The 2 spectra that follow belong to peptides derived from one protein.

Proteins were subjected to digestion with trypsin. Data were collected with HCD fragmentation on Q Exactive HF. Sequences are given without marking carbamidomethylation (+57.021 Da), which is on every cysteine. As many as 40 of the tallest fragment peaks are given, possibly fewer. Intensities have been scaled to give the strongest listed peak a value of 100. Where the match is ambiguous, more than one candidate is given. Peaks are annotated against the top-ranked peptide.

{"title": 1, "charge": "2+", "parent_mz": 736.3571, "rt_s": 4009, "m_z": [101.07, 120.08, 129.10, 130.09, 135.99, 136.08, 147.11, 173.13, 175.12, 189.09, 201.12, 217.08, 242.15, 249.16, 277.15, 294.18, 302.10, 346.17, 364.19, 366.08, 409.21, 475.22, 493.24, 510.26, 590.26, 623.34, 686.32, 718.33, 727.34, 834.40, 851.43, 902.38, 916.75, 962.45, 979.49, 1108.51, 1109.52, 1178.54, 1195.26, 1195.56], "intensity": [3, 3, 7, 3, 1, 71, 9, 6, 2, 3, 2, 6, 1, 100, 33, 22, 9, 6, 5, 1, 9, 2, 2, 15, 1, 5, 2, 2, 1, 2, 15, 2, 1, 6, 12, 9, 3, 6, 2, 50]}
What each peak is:
147.11 y1+ +K
294.18 y2+ +F
409.21 y3+ +D
510.26 y4+ +T
623.34 y5+ +L
851.43 y7+ +NN
979.49 y8+ +Q
1195.56 y10+ +SE
277.15 b2+ +YL
364.19 b3+ +S
493.24 b4+ +E
962.45 b8+
1178.54 b10+ +TD
129.10 y1-H2O+
130.09 y1-NH3+
834.40 y7-NH3+
346.17 b3-H2O+
475.22 b4-H2O+
249.16 a2+
173.13 int LS-CO
189.09 int SE-CO
201.12 int LS
217.08 int SE
101.07 imm. Q
120.08 imm. F
136.08 imm. Y
Top candidate: YLSEQNNLTDFK (confident, 99%)

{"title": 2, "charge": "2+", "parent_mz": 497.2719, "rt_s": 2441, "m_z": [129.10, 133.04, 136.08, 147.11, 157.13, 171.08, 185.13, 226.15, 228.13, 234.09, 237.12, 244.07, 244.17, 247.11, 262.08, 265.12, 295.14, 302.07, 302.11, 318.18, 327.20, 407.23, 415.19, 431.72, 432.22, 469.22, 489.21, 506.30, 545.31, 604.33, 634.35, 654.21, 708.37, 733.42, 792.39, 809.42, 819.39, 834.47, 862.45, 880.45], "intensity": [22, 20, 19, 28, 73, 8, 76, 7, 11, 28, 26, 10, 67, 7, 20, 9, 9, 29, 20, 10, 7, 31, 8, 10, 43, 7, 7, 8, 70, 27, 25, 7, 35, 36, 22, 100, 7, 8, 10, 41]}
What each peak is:
147.11 y1+ +K
318.18 y3+ +NG
432.22 y4+ +N
545.31 y5+ +L
708.37 y6+ +Y
809.42 y7+ +T
880.45 y8+ +A
185.13 b2+ +IA
129.10 y1-H2O+
415.19 y4-NH3+
792.39 y7-NH3+
862.45 y8-H2O+
431.72 y8-H2O++
157.13 a2+
228.13 int LN
237.12 int TY-CO
247.11 int TY-H2O
265.12 int TY
136.08 imm. Y
Top candidate: IATYLNNGK (confident, 99%)

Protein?
Diaminopimelate epimerase (dapF, A0A3S6QUV2, Liquorilactobacillus hordei).

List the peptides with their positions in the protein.
YLSEQNNLTDFK (89-100), IATYLNNGK (188-196).

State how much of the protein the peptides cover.
6% of the sequence (21 out of 325 residues).